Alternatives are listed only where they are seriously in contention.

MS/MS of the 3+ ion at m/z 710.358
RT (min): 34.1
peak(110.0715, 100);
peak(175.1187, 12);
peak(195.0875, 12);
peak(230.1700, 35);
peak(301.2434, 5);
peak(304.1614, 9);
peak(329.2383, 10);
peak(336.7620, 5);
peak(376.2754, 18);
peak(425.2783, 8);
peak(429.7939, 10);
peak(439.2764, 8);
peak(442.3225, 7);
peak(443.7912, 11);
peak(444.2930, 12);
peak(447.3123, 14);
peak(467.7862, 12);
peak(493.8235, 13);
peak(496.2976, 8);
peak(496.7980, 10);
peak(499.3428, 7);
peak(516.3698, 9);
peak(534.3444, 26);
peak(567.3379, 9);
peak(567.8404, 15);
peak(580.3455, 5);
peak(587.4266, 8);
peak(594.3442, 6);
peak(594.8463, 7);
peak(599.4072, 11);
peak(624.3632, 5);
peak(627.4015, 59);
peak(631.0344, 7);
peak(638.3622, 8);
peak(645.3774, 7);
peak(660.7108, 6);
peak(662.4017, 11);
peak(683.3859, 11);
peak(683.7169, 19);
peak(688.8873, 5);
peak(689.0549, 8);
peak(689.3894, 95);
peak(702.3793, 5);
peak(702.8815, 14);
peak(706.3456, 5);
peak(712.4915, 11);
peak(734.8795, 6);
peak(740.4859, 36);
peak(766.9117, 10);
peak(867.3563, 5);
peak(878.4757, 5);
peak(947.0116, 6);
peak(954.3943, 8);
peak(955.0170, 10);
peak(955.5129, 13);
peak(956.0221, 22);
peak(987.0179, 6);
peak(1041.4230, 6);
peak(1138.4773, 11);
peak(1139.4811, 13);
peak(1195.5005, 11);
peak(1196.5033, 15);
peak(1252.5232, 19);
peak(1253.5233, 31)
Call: (+229.16)-VLGQLHGGPSSC(+57.02)SATGTN(+0.98)R
Reliability: good
Elemental formula: C84[13C]4H146N27[15N]O31S | Calculated monoisotopic mass: 2128.0534 Da | Cleavages seen: 12 of 18 | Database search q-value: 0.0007 | Protein: Protease 1 (P15636) | Taxon: Achromobacter lyticus | Precursor neutral mass: 2128.052 Da | Residues the ladder does not order: C12-N18
Peaks accounted for: {"110.0715": "Imm-H", "175.1187": "y1", "230.1700": "whole tag", "301.2434": "a1", "329.2383": "b1", "439.2764": "b6++", "442.3225": "b2", "467.7862": "b7++", "496.2976": "b8++", "499.3428": "b3", "599.4072": "a4", "627.4015": "b4", "712.4915": "a5", "740.4859": "b5", "867.3563": "y8", "954.3943": "y9", "1041.4230": "y10", "1138.4773": "y11", "1139.4811": "y11 iso1", "1195.5005": "y12", "1196.5033": "y12 iso1", "1252.5232": "y13"}

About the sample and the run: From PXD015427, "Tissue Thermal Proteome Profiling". Material from Rattus norvegicus was analysed. Enzymatic digestion was performed using trypsin. Mass spectrometer: Q Exactive. Fragmentation method: HCD.